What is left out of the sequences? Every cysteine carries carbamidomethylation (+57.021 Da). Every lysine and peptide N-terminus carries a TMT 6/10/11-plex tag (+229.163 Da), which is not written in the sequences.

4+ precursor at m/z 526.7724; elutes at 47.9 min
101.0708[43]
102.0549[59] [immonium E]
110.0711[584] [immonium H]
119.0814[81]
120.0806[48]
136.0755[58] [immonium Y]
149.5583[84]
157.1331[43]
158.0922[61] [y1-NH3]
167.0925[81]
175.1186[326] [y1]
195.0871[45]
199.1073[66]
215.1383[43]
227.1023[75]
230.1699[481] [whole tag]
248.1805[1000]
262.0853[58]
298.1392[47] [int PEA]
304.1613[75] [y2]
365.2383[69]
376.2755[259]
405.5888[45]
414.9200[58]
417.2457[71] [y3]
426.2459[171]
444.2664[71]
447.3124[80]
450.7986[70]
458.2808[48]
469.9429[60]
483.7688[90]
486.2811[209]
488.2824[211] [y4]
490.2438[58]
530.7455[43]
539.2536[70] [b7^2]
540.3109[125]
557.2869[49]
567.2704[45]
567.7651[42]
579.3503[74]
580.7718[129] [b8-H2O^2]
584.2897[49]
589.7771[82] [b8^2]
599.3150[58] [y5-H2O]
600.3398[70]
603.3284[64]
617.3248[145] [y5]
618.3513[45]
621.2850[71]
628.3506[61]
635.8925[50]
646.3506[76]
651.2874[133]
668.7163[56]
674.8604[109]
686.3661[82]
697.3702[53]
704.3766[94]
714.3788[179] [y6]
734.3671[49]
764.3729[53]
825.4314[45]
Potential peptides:
1. TCAYTNHTVLPEALER	near certain
Calculated monoisotopic mass: 2103.0622 Da
Matched intensity: 37%
Neutral mass: 2103.060 Da
Stretches of unproven order: T1-H7, V9-L10

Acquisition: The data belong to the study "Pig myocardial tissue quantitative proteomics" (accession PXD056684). Species: Sus scrofa domesticus. The sample: strain: Large White; material: myocardial tissue. The proteins were cleaved with trypsin. MS/MS on Orbitrap Fusion, fragmentation by HCD.